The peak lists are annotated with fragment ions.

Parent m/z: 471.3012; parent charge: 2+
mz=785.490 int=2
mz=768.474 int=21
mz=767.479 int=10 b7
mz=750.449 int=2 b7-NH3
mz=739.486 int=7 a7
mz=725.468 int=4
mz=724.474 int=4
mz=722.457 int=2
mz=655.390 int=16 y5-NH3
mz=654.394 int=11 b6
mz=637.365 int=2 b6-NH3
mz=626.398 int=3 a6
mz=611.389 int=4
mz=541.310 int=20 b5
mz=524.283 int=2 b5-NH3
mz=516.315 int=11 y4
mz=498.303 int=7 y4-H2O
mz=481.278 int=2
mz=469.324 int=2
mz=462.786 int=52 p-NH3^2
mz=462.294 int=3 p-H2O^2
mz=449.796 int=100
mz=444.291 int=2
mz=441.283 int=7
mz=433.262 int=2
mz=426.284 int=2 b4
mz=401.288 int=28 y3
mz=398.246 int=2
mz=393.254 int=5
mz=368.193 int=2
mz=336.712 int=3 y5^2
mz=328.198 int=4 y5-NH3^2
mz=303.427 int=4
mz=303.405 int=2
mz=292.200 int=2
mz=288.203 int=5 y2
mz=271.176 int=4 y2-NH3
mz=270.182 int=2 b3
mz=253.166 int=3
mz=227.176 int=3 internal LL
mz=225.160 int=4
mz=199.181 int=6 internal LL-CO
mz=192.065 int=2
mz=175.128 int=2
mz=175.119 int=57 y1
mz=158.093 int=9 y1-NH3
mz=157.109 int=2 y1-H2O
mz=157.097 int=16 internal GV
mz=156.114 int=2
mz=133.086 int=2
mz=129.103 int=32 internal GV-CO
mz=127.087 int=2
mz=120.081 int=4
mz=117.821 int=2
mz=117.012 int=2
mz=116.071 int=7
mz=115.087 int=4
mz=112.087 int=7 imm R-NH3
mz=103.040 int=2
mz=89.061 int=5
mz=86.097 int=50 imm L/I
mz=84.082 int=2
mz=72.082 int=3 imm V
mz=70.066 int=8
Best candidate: IGVRDLLR
Probability correct: 95%
Other candidates: n/a
Elemental formula: C41H76N14O11
Monoisotopic mass: 940.5818 Da
Mass error: +6.4 ppm
Matched intensity: 63%
Bond coverage: 5 of 7
Precursor neutral mass: 940.588 Da
Residues whose order the peaks leave open: I1-V3

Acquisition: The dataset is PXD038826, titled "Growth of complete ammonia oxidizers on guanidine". The sample analysed here came from Candidatus Nitrospira inopinata. For digestion, trypsin was used. Mass spectrometer Q Exactive HF, fragmentation HCD.